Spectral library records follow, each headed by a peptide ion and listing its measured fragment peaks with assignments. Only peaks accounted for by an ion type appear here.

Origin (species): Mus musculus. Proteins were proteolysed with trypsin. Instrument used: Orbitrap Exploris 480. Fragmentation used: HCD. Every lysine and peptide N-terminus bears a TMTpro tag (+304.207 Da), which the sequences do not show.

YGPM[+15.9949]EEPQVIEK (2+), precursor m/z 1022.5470
1512.820,105 y11-CH4SO
1465.733,52 b10 M+1
1464.735,41 b10
1288.650,179 b9-CH4SO M+1
1287.647,136 b9-CH4SO
1276.707,55 y8 M+1
1275.706,49 y8
1253.585,101 b8 M+1
1252.577,86 b8
1188.583,87 b8-CH4SO
1147.668,124 y7 M+1
1146.666,100 y7
1060.523,41 b7-CH4SO
1027.468,277 b6
1018.625,936 y6 M+1
1017.622,876 y6
999.473,54 a6
990.548,154 prec-CH4SO²⁺
963.470,497 b6-CH4SO
898.425,82 b5
870.431,64 a5
834.427,215 b5-CH4SO
792.512,269 y4
769.385,107 b4
705.386,114 b4-CH4SO
693.443,517 y3
594.354,56 a3
580.360,649 y2
567.310,53 int(PQVIE)
562.348,43 y2-H2O
525.297,435 b2
509.316,47 y6²⁺
503.178,64 int(PM[+15.9949]EE)
468.276,999 b1
451.318,798 y1
440.281,662 a1
438.269,46 int(PQVI)
325.186,205 int(PQV)
305.213,348 intact tag
Certainty: almost certain